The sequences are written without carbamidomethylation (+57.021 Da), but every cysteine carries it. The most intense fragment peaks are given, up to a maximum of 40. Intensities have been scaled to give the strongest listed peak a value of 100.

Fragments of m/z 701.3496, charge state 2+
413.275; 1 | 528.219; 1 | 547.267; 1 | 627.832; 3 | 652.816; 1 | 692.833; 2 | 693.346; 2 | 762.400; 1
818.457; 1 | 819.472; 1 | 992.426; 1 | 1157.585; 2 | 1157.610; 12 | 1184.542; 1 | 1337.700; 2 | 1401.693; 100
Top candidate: M[+15.9949]PPGEIK[+86.0368]VDDAK (confidence 35%); none of these (confidence 65%)
Measured neutral mass: 1400.685 Da
Peaks accounted for:
528.219	b5
547.267	y5
627.832	y11 2+
692.833	parent-NH3 2+
1157.610	y10
1184.542	b10
1401.693	parent

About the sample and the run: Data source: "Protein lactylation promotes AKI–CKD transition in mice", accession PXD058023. Taxonomy: Mus musculus. The protein sample was treated with trypsin for digestion. Spectrometer: timsTOF Pro. Fragment peaks have been charge-reduced to 1+ wherever their charge could be determined.